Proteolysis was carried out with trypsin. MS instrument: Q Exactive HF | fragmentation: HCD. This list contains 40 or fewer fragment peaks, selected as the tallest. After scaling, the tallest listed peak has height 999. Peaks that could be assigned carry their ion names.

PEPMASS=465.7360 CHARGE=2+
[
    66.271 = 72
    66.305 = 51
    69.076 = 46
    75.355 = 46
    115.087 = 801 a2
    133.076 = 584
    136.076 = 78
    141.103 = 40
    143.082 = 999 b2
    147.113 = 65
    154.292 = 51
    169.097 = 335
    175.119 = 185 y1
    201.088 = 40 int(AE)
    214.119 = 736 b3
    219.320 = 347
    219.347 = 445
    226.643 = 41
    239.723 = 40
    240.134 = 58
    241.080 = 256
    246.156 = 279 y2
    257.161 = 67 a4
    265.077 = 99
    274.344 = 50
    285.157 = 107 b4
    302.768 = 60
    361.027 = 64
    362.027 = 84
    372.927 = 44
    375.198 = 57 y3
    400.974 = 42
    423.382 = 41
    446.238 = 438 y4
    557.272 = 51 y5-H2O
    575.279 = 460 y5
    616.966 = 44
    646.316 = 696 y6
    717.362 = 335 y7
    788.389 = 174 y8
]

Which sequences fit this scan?
AAAAAEAEAR
Match confidence: 99%